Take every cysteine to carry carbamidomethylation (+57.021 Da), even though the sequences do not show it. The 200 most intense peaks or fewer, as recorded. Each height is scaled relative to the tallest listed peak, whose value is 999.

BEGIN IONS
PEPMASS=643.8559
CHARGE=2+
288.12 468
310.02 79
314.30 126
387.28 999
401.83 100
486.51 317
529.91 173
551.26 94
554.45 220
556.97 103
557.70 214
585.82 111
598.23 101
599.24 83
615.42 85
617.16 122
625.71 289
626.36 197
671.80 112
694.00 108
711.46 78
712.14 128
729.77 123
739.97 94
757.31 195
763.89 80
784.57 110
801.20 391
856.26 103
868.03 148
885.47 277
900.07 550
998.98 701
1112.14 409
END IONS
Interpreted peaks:
288.12,y2
387.28,y3
486.51,y4
757.31,y7
885.47,y8
401.83,b3
529.91,b4
617.16,b5
801.20,b7
900.07,b8
712.14,b6-H2O
Sequence: [Acetyl]-MDLQSLAVVLR (confident, 99%)
Formula: C56H99N15O17S; Theoretical neutral mass: 1285.7064 Da; Precursor mass error: -7.1 ppm; Matched intensity: 50%; Bond coverage: 6 of 10; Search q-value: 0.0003; Measured neutral mass: 1285.697 Da

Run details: In terms of species, the sample is from Oryza sativa. Digestion of the proteins employed trypsin. Instrument = LTQ Orbitrap. The fragment scans are low resolution (about ±0.5 m/z).